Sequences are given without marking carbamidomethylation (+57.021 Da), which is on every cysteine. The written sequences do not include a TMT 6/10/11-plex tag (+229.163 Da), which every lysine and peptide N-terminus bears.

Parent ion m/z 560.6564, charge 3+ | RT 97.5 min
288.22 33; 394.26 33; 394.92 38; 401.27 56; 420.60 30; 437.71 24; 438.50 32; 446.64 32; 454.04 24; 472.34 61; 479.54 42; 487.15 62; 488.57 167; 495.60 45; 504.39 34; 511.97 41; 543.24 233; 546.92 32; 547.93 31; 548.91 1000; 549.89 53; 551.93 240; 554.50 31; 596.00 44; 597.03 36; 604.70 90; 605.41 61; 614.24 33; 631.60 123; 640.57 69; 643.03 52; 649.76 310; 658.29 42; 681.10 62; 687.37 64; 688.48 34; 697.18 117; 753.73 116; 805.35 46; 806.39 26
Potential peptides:
1) LDVTFSTQSALLR: 0.90
Calculated monoisotopic mass: 1678.9457 Da
Precursor error: +1.0 ppm
Matched intensity: 22%
Backbone bonds with an ion: 7 of 12
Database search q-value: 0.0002
From protein: Apolipoprotein B-100 (Apob, E9Q414)
Residues the ladder does not order: L1-T4, S6-T7, Q8-S9
Fragment annotation:
- b10-H2O^2+, 631.60
- b11^2+, 697.18
- b12^2+, 753.73
- b9^2+, 604.70
- y6, 687.37
- y4, 472.34
- y3, 401.27
- b5, 805.35
- b4, 658.29
- y6 isotope, 688.48
- y2, 288.22
- b5 isotope, 806.39

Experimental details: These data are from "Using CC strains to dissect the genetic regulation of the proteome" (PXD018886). Sample: Mus musculus. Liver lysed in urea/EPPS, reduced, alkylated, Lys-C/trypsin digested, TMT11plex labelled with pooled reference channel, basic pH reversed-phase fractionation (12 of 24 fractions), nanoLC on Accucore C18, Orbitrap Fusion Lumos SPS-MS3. The sample: material: liver; strain: Collaborative Cross inbred strains (mixed); mixed: 10 Collaborative Cross mice of both sexes plus pooled reference channel. Proteolysis: trypsin. Run on Orbitrap Fusion Lumos, fragmented with CID. MS2 resolution: low (0.5 m/z tolerance).